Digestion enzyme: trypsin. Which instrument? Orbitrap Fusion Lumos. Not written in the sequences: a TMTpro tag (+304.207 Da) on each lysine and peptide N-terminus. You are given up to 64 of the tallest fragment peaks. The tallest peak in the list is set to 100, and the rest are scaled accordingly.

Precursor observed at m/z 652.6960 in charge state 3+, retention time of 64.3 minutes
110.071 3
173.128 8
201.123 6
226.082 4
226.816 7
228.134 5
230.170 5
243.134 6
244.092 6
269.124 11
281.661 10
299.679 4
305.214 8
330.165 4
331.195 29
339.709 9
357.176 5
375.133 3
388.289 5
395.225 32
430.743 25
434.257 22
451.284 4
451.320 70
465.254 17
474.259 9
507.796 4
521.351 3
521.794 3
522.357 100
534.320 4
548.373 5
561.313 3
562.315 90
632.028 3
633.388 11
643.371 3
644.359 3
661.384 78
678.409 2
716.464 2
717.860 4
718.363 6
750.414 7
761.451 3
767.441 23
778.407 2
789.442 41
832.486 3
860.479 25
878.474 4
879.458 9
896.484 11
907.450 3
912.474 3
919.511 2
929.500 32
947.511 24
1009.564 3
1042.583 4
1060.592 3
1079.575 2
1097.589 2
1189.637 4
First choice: EQVQASLENMAK (high, 99%)
Mods: only the fixed ones | Explained intensity: 74% | Bonds covered: 10 of 11 | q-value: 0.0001
Fragment ions:
522.36 y2
562.32 b2
661.38 b3
451.32 y1
789.44 b4
929.50 b6-H2O
860.48 b5
947.51 b6
767.44 y4
434.26 b1
896.48 y5
633.39 a3
879.46 y5-NH3
305.21 tag ion
173.13 int SL-CO
750.41 y4-NH3
201.12 int SL
244.09 int EN
243.13 int LE
228.13 int QV
357.18 int LEN
534.32 a2
1189.64 b8
330.17 int SLE
226.08 int EN-H2O
1042.58 b7-H2O
878.47 y5-H2O
644.36 b3-NH3
761.45 a4
1060.59 b7
643.37 b3-H2O
375.13 int ENM
832.49 a5
1009.56 y6
919.51 a6
1079.58 y7-NH3